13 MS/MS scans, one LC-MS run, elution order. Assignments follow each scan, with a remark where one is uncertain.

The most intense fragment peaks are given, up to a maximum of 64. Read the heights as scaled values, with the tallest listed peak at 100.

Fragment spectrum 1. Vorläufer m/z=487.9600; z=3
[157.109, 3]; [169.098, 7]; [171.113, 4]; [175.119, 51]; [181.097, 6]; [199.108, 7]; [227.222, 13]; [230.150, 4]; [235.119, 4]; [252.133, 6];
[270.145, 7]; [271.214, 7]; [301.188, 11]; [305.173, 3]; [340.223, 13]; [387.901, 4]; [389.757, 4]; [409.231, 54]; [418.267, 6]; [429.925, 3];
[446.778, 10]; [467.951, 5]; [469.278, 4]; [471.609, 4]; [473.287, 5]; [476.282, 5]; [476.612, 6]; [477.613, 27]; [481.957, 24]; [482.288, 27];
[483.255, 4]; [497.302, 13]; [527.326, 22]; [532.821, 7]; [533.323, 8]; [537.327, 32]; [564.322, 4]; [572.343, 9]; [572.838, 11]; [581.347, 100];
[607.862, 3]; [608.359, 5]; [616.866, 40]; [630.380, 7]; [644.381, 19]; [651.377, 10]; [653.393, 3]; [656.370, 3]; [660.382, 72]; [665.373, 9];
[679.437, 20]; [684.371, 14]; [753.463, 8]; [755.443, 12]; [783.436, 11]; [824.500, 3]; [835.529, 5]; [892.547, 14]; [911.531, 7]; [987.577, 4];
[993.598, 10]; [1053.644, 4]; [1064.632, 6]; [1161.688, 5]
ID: no reliable match

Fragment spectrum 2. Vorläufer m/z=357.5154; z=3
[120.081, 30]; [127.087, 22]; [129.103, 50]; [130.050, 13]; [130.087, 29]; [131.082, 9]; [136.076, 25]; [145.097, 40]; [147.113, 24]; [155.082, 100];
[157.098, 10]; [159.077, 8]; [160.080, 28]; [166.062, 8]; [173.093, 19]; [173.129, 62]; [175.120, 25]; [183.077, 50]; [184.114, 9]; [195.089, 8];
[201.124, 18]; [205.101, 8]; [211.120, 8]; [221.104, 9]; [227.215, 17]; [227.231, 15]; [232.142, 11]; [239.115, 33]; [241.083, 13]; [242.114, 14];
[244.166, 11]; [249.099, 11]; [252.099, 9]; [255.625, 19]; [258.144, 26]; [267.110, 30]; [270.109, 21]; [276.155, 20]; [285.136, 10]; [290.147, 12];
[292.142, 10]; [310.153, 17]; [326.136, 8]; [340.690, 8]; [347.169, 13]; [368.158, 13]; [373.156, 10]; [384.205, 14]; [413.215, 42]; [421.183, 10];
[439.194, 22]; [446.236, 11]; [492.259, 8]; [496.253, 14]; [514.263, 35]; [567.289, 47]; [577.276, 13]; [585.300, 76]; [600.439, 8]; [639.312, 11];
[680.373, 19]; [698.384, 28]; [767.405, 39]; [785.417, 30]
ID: MTAS[Dehydrated]LATHEK
Confidence: tentative, 60%
Alternatives: MTASLAT[Dehydrated]HEK, speculative, 10%; MT[Dehydrated]ASLATHEK, speculative, 5%
Positional isomers that this scan does not fully resolve.
Fragment ions (top candidate):
y1-H2O	129.10
y1-NH3	130.09
y1	147.11
a2	205.10
int. TAS[Dehydrated]	242.11
y2-H2O	258.14
y2	276.16
int. ATH-H2O	292.14
int. ATH	310.15
y6-H2O^2+	340.69
int. THE	368.16
b4	373.16
y7^2+	384.21
y3	413.22
int. ATHE	439.19
y4-H2O	496.25
y4	514.26
y5-H2O	567.29
y5	585.30
y6-H2O	680.37
y6	698.38
y7	767.41

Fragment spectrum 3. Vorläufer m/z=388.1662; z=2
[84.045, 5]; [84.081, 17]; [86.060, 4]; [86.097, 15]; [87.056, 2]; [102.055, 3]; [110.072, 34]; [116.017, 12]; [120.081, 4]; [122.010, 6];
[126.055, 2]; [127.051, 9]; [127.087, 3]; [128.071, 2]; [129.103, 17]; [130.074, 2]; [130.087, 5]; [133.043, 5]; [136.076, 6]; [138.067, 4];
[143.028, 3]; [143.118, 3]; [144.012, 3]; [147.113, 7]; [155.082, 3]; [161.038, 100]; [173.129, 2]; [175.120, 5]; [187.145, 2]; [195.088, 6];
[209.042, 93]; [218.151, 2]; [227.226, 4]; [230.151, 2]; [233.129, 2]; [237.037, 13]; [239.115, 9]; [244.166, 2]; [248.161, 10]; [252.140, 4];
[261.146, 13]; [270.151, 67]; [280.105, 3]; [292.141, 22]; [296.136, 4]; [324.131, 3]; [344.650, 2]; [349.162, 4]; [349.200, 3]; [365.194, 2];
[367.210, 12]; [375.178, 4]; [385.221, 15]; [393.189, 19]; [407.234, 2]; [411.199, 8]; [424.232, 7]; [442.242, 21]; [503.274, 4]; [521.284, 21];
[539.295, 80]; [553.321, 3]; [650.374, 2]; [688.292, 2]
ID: SC[+45.9877]PGHTK
Confidence: good, 90%
Fragment ions:
immonium K-NH3	84.08
immonium H	110.07
int. PG-CO	127.09
y1-H2O	129.10
y1-NH3	130.09
y1	147.11
int. PG	155.08
int. GH	195.09
a2	209.04
y2-H2O	230.15
b2	237.04
int. HT	239.12
y2	248.16
y5-H2O^2+	261.15
y5^2+	270.15
int. PGH	292.14
int. GHT	296.14
y6^2+	344.65
y3-H2O	367.21
y3	385.22
int. PGHT	393.19
y4-H2O	424.23
y4	442.24
y5-H2O	521.28
y5	539.30
y6	688.29

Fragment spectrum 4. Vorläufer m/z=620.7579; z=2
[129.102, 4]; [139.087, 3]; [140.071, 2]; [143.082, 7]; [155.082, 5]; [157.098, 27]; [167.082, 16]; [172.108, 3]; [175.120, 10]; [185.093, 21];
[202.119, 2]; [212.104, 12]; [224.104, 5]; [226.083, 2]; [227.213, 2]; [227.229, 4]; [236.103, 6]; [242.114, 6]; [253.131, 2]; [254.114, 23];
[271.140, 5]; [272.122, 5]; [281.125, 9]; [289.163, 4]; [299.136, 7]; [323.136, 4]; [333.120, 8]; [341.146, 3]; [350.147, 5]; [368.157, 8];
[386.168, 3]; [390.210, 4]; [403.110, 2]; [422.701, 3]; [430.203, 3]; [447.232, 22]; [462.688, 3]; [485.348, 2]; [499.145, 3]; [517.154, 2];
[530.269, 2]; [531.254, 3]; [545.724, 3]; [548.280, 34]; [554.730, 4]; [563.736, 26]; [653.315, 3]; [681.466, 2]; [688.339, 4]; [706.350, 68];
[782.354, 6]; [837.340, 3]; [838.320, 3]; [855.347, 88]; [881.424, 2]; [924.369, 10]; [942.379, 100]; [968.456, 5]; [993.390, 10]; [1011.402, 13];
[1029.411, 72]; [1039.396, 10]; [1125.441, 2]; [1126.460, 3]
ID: GGPSSC[+45.9877]SATGTNR
Confidence: good, 90%
Fragment ions:
int. GP	155.08
int. PS-CO	157.10
int. PS-H2O	167.08
y1	175.12
int. PS	185.09
b3	212.10
int. GPS-H2O	224.10
int. GPS	242.11
a4	271.14
b4-H2O	281.13
y2	289.16
b4	299.14
b5-H2O	368.16
b5	386.17
y3	390.21
y4-NH3	430.20
y4	447.23
y9-H2O^2+	462.69
b6-H2O	517.15
y5-H2O	530.27
y5-NH3	531.25
y5	548.28
y11-H2O^2+	554.73
y11^2+	563.74
y7-H2O	688.34
y7	706.35
y8-H2O	837.34
y8-NH3	838.32
y8	855.35
y9-H2O	924.37
y9	942.38
y10-H2O	1011.40
y10	1029.41
y11	1126.46

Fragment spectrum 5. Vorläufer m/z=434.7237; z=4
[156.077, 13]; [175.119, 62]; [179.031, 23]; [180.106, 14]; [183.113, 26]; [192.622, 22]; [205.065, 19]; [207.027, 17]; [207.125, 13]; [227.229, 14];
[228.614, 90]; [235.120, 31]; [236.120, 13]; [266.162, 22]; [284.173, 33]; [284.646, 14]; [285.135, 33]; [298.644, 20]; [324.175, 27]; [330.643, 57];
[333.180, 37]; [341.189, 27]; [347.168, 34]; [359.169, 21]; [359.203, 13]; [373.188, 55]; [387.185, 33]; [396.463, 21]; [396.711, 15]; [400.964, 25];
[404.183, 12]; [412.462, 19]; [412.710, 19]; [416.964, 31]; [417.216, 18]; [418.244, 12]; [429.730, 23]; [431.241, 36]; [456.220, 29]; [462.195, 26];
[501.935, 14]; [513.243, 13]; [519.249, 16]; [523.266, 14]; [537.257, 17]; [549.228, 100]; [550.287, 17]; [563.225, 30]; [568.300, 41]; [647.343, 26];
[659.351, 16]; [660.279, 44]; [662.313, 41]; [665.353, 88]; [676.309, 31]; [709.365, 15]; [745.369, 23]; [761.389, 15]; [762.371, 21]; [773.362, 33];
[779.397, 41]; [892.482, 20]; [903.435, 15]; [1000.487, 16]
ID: APSRN[Deamidated]GM[Oxidation]ILNPHFHK
Confidence: good, 90%
Fragment ions:
y2-H2O	266.16
y2	284.17
y5^2+	333.18
y14^4+	416.96
y14^4+ iso1	417.22
y3	431.24
y13^3+	523.27
y4-H2O	550.29
y4	568.30
y5	665.35
y6-NH3	762.37
y6	779.40
y7	892.48

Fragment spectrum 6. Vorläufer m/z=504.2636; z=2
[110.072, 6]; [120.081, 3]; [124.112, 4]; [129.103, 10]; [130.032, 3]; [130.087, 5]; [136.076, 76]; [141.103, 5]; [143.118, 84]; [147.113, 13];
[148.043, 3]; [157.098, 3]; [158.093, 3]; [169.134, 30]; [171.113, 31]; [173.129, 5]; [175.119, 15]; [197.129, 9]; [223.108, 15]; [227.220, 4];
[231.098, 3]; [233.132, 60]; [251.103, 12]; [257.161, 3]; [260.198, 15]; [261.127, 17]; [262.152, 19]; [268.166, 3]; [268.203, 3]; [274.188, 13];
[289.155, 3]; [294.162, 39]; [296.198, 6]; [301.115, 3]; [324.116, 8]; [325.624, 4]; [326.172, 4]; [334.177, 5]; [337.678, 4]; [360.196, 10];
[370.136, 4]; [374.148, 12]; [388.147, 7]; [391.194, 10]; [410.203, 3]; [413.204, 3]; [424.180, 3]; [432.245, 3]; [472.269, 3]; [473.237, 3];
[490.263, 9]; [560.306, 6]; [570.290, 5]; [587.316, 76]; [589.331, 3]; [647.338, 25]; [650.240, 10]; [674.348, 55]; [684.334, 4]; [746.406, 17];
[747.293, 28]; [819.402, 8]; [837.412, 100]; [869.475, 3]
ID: AVYSPVESR
Confidence: firm, 99%
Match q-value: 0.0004
Fragment ions:
immonium Y	136.08
a2	143.12
y1-NH3	158.09
int. PV-CO	169.13
b2	171.11
y1	175.12
int. PV	197.13
int. YS-CO	223.11
int. YS	251.10
y2	262.15
y5^2+	294.16
int. PVE	326.17
b3	334.18
y6^2+	337.68
y3	391.19
y7-H2O^2+	410.20
int. SPVE	413.20
y4-NH3	473.24
y4	490.26
y5-NH3	570.29
y5	587.32
y6	674.35
y7-H2O	819.40
y7	837.41

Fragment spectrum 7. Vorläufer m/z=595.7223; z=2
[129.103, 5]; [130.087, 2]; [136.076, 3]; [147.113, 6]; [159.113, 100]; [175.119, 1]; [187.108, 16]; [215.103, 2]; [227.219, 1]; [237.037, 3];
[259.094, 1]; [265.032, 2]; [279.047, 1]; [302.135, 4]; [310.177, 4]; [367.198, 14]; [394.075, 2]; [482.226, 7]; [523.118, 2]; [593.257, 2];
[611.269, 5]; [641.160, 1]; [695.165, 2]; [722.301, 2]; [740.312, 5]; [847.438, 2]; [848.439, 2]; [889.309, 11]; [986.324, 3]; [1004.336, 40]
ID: SVDC[+45.9877]EEDGYK
Confidence: good, 90%
Fragment ions:
y1-H2O	129.10
y1-NH3	130.09
immonium Y	136.08
y1	147.11
a2	159.11
b2	187.11
int. VD	215.10
int. DC[+45.9877]-CO	237.04
int. EE	259.09
int. DC[+45.9877]	265.03
int. C[+45.9877]E	279.05
b3	302.14
y2	310.18
y3	367.20
int. DC[+45.9877]E	394.08
y4	482.23
int. DC[+45.9877]EE	523.12
y5-H2O	593.26
y5	611.27
y6-H2O	722.30
y6	740.31
y7	889.31
y8-H2O	986.32
y8	1004.34

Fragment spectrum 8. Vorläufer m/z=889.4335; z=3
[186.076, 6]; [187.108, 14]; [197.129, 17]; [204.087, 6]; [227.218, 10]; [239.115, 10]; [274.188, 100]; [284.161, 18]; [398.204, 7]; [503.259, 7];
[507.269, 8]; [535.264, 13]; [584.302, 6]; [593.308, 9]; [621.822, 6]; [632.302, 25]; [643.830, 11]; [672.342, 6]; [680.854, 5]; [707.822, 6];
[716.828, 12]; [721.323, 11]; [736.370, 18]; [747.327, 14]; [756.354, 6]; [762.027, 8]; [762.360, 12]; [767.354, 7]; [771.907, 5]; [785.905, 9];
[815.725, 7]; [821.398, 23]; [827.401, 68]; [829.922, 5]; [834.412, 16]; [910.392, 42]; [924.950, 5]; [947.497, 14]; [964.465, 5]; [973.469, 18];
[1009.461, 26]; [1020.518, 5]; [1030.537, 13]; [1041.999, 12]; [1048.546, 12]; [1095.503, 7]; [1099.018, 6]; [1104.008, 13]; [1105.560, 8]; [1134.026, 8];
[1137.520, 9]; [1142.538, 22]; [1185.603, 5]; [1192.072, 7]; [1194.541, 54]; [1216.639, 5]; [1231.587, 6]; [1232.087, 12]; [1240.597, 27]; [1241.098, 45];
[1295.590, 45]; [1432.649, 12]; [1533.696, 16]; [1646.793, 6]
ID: SVPVSNHGEIITHTGQVYDENDVR
Confidence: firm, 99%
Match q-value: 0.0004
Fragment ions:
b2	187.11
int. VP	197.13
int. TH	239.12
y2	274.19
b3	284.16
int. PVSN	398.20
y4	503.26
int. PVSNH	535.26
b6	584.30
y5	632.30
y12-H2O^2+	707.82
y12^2+	716.83
y6	747.33
y13^2+	767.35
y22^3+	827.40
y7	910.39
y17-H2O^2+	964.47
y17^2+	973.47
y8	1009.46
b10	1020.52
y18^2+	1042.00
y19^2+	1099.02
y20-NH3^2+	1134.03
y9	1137.52
y20^2+	1142.54
y21^2+	1192.07
y10	1194.54
b12-H2O	1216.64
y22-H2O^2+	1231.59
y22-NH3^2+	1232.09
y22^2+	1240.60
y22^2+ iso1	1241.10
y11	1295.59
y12	1432.65
y13	1533.70
y14	1646.79

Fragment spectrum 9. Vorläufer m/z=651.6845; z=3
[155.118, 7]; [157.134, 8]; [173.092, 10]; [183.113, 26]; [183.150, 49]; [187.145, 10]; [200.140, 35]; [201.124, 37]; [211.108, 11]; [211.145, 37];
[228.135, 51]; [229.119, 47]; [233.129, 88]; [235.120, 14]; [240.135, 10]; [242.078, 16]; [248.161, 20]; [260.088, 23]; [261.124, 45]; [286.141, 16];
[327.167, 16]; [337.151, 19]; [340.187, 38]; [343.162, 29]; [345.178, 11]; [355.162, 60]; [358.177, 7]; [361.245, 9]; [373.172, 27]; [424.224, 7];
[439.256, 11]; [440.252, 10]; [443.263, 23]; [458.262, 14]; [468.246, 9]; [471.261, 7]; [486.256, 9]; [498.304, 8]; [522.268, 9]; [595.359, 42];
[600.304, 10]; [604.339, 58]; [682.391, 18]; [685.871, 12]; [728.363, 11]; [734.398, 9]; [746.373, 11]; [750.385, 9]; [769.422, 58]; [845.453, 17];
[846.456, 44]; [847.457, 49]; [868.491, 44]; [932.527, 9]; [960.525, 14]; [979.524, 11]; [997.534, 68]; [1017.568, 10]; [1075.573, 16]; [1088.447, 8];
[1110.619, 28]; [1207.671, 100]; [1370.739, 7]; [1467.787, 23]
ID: LN[Deamidated]GSIPYPLEVSSPHITK
Confidence: good, 95%
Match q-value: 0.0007
Fragment ions:
int. IP-CO	183.15
a2	201.12
b2-H2O	211.11
int. IP	211.15
b2	229.12
int. PY-CO	233.13
int. PH	235.12
int. N[Deamidated]GS-H2O	242.08
y2	248.16
int. N[Deamidated]GS	260.09
int. PY	261.12
b3	286.14
int. PLE	340.19
a4	345.18
b4-H2O	355.16
int. PYP	358.18
y3	361.25
b4	373.17
int. PLEV	439.26
a5	458.26
b5-H2O	468.25
int. IPYP	471.26
b5	486.26
y4	498.30
y5	595.36
int. PYPLE	600.30
y11^2+	604.34
y6	682.39
y12^2+	685.87
b7-H2O	728.36
y13^2+	734.40
b7	746.37
y7	769.42
y8	868.49
y9-H2O	979.52
y9	997.53
y10	1110.62
y11	1207.67
y12	1370.74
y13	1467.79

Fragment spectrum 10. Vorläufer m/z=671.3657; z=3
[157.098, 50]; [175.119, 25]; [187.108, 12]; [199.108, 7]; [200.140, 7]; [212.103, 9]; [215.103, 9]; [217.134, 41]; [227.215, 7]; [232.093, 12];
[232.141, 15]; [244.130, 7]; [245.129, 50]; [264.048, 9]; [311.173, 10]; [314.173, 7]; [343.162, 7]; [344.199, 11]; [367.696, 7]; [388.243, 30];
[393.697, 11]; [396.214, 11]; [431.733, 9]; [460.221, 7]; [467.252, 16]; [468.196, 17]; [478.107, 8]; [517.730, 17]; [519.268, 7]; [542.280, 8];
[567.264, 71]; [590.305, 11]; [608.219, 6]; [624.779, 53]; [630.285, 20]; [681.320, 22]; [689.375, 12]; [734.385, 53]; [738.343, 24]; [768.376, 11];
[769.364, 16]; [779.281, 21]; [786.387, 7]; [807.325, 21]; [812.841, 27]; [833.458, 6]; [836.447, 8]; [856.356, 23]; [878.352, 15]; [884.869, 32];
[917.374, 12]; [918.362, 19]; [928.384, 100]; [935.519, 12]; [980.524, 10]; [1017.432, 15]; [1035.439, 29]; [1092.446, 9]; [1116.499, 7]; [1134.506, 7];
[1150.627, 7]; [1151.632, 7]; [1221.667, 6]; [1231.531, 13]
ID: PFVPNVHAAVFVPSFQQK
Confidence: good, 90%
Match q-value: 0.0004
Fragment ions:
a2	217.13
b2	245.13
b3	344.20
y6^2+	367.70
b7^2+	396.21
b8^2+	431.73
b9^2+	467.25
y6	734.39
y7	833.46
y8	980.52
y10	1150.63
y10 iso1	1151.63
y11	1221.67

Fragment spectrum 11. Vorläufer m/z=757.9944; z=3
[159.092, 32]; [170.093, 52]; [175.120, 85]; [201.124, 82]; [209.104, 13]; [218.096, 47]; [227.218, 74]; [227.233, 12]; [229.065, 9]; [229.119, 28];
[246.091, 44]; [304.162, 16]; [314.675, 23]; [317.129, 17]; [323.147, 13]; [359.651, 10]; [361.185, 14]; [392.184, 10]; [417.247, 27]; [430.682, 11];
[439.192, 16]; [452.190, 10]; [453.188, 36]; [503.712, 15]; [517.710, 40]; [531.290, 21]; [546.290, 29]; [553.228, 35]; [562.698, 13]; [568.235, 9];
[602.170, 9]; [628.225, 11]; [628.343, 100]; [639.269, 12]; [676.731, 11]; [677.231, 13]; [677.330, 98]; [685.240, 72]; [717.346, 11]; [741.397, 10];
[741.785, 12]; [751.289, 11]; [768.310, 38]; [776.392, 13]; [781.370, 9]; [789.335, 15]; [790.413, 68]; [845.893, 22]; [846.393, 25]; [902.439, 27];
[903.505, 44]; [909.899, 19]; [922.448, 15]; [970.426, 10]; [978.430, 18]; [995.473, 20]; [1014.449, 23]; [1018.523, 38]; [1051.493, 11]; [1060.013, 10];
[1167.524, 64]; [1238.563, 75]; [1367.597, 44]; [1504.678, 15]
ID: NMAHNAEHEAC[+45.9877]DLLMEIER
Confidence: good, 90%
Fragment ions:
y1	175.12
int. DL-CO	201.12
int. AH	209.10
a2	218.10
b2-NH3	229.07
int. DL	229.12
b2	246.09
y2	304.16
b3	317.13
int. AHN	323.15
y3	417.25
int. HNAE	452.19
b8^2+	453.19
b9^2+	517.71
y4	546.29
b10^2+	553.23
b5	568.24
b6	639.27
b12-NH3^2+	676.73
b12-NH3^2+ iso1	677.23
y5	677.33
b12^2+	685.24
b13^2+	741.79
b7-NH3	751.29
b7	768.31
y6	790.41
y7	903.51
y15^2+	909.90
y16^2+	978.43
y8	1018.52
y9	1167.52
y10	1238.56
y11	1367.60
y12	1504.68

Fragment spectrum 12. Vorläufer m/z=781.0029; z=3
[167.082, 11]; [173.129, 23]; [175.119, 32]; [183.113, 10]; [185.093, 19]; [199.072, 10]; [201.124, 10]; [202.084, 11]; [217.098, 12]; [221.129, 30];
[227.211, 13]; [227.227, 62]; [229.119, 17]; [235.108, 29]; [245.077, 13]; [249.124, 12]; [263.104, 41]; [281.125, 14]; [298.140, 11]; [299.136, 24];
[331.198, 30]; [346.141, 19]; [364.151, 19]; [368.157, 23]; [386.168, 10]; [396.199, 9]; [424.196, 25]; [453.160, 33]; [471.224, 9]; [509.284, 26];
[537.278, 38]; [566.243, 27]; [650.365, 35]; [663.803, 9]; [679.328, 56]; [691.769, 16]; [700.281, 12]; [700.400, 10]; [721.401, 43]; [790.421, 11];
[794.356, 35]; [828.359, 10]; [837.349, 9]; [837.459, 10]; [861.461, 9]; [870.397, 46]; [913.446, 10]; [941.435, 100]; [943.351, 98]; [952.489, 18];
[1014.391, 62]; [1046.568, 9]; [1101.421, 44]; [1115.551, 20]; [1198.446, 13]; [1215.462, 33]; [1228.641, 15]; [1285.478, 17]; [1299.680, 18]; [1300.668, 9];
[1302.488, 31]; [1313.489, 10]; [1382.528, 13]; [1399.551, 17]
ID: AQSHILAC[+45.9877]APSNSAC[+45.9877]DLLC[+45.9877]ER picked at isotope +1
Confidence: good, 90%
Fragment ions:
int. PS-H2O	167.08
y1	175.12
int. PS	185.09
int. DL-CO	201.12
int. SN	202.08
int. DL	229.12
int. PSN-H2O	281.13
int. PSN	299.14
int. PSNS	386.17
a4	396.20
b4	424.20
y3	453.16
b9^2+	471.22
a5	509.28
b5	537.28
y4	566.24
b6	650.37
b13^2+	663.80
y5	679.33
y12-NH3^2+	691.77
y12^2+	700.28
b7	721.40
y6	794.36
b8	870.40
a9	913.45
b9	941.44
y7	943.35
y8	1014.39
y9	1101.42
y10-NH3	1198.45
y10	1215.46
y11-NH3	1285.48
y11	1302.49
y12-NH3	1382.53
y12	1399.55

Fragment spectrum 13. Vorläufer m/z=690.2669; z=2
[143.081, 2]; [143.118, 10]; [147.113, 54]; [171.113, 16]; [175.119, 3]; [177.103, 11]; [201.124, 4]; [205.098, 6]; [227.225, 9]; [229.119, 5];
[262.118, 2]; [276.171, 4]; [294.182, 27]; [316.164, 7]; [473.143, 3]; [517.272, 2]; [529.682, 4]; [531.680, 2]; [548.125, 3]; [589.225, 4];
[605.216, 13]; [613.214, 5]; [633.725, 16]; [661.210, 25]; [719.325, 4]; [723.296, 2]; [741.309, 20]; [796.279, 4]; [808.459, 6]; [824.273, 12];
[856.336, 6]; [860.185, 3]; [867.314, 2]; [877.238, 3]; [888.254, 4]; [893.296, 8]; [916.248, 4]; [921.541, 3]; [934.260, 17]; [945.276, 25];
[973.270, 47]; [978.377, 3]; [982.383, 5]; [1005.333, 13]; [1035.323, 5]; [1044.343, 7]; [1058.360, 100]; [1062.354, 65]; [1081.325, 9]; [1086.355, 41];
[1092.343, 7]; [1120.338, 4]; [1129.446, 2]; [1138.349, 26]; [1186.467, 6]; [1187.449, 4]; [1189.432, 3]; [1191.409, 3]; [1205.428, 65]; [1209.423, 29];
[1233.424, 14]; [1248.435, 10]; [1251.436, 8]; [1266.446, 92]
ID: LGFGC[Methylthio]DYC[Methylthio]LFK with a sodium ion in place of a proton (+21.982 Da); the site is not settled
Confidence: tentative, 40%
Fragment ions:
a2	143.12
y1	147.11
b2	171.11
int. GF-CO	177.10
int. GF	205.10
int. GFG	262.12
y2-H2O	276.17
y2	294.18
y8^2+	531.68
y9^2+	605.22
y10^2+	633.73
b6	661.21
y5	719.33
a7	796.28
b7	824.27
y6	856.34
a8	945.28
b8	973.27
y7	1005.33
y8-H2O	1044.34
a9	1058.36
y8	1062.35
b9	1086.36
y9-H2O	1191.41
a10	1205.43
y9	1209.42
b10	1233.42
y10-H2O	1248.44
y10	1266.45

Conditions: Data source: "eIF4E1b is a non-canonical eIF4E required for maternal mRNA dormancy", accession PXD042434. Material from Danio rerio was analysed. The sample was digested using trypsin. Fragmentation was carried out by HCD.